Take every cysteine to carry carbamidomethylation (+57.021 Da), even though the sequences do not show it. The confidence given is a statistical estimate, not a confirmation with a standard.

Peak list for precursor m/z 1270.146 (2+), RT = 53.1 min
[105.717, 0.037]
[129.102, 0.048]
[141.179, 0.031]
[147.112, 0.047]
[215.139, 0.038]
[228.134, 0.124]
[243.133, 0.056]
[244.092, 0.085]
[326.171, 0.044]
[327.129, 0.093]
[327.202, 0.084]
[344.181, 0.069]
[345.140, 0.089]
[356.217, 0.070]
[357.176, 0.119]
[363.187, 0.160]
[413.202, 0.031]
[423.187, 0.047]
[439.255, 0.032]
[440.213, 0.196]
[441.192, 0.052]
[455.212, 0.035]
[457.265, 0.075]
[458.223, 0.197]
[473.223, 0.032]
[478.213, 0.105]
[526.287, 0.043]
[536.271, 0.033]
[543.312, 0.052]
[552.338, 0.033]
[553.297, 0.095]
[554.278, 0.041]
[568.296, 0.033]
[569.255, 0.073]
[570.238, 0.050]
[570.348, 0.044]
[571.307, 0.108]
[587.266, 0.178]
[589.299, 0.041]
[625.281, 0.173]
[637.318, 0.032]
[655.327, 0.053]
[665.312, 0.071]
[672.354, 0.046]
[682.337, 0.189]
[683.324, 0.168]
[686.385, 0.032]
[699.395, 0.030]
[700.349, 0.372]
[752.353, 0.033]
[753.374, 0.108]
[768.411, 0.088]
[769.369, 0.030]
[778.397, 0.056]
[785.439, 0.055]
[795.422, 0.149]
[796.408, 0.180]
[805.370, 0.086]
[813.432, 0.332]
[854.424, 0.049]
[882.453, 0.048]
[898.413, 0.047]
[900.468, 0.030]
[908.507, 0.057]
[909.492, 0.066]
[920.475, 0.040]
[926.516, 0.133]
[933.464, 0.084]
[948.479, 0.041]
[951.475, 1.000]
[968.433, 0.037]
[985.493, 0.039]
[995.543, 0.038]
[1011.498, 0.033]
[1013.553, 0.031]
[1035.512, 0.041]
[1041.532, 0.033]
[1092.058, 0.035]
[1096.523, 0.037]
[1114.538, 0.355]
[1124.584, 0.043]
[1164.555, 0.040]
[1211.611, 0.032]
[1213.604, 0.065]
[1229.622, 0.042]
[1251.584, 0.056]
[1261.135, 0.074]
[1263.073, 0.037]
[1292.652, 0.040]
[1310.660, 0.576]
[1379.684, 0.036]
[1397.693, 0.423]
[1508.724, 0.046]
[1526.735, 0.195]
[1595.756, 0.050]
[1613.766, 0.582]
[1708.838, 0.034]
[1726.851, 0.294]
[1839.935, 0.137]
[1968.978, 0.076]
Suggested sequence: INETLELLSESPVYPTKFDSEK, probability 0.99
Modifications: none
Explained intensity: 84%
Cleavages seen: 19 of 21
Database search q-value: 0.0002
Source protein: Titin (TTN, Q8WZ42)
Position in protein: 3477-3498
Order not shown by the fragments: I1-N2, S20-E21
Annotated peaks:
y1: 147.112
y3: 363.187
y4: 478.213
y5: 625.281
y6: 753.374
y7: 854.424
y8: 951.475
y9: 1114.538
y10: 1213.604
y11: 1310.660
y12: 1397.693
y13: 1526.735
y14: 1613.766
y15: 1726.851
y16: 1839.935
y16++: 920.475
y17: 1968.978
y18++: 1041.532
y19++: 1092.058
b2: 228.134
b3: 357.176
b4: 458.223
b5: 571.307
b6: 700.349
b7: 813.432
b8: 926.516
b9: 1013.553
b11: 1229.622
y1-H2O: 129.102
y8-H2O: 933.464
y9-H2O: 1096.523
y11-H2O: 1292.652
y12-H2O: 1379.684
y13-H2O: 1508.724
y14-H2O: 1595.756
y15-H2O: 1708.838
b4-H2O: 440.213
b5-H2O: 553.297
b5-NH3: 554.278
b6-H2O: 682.337
b6-NH3: 683.324
b7-H2O: 795.422
b7-NH3: 796.408
b8-H2O: 908.507
b8-NH3: 909.492
b9-H2O: 995.543
b10-H2O: 1124.584
b11-H2O: 1211.611
a5: 543.312
a6: 672.354
a7: 785.439
p-H2O++: 1261.135
int TL: 215.139
int LE: 243.133
int NE: 244.092
int ETL-H2O: 326.171
int NET-H2O: 327.129
int PTK: 327.202
int ETL: 344.181
int NET: 345.140
int LEL: 356.217
int ESPV: 413.202
int TLEL: 457.265
int ETLE: 473.223
int PTKFD: 589.299
int PVYPTK: 686.385

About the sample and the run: Sample species: Homo sapiens. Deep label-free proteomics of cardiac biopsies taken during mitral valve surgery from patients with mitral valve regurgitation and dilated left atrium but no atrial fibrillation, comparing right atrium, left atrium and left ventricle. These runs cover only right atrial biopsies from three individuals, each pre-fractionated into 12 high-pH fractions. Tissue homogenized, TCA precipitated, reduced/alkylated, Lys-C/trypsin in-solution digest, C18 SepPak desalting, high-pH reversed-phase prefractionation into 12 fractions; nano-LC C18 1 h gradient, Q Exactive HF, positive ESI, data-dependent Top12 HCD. Experimental condition: material: right atrium biopsy; clinical group: mitral valve regurgitation; fraction: 8. Peptides were produced with trypsin as the protease. Frag. method: HCD.